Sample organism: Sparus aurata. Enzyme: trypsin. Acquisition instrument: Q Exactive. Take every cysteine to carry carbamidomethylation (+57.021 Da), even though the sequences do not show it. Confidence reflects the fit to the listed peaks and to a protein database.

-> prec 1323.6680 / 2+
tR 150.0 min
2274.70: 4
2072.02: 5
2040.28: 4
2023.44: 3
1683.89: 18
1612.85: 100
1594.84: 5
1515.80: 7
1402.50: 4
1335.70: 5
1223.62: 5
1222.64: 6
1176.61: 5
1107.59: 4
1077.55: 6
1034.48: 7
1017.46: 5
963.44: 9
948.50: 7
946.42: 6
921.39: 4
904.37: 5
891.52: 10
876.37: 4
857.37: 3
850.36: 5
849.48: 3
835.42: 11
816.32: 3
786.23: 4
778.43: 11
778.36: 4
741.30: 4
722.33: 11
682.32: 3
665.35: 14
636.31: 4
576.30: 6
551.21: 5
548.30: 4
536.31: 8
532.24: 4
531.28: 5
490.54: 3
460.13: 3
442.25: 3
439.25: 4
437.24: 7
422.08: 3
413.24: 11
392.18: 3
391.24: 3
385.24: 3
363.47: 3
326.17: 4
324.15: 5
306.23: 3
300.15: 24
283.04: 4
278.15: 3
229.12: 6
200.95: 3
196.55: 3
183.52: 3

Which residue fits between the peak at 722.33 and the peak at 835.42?
They sit 113.09 apart, and that matches leucine or isoleucine (L/I) (residue mass 113.08).

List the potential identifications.
1) ALDLYSDNAAPPELVEILSEDIMK (prob. 0.99)

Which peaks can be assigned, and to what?
229.12 → int. LD
278.15 → y2
300.15 → b3
324.15 → int. PPE
385.24 → a4
391.24 → y3
392.18 → int. DLY
413.24 → b4
437.24 → int. PPEL
439.25 → int. PELV
536.31 → int. PPELV
548.30 → a5
576.30 → b5
665.35 → int. PPELVE
722.33 → y6
778.36 → b7
835.42 → y7
946.42 → b9-NH3
948.50 → y8
963.44 → b9
1017.46 → b10-NH3
1034.48 → b10
1077.55 → y9
1176.61 → y10
1515.80 → y13
1594.84 → y14-H2O
1612.85 → y14
1683.89 → y15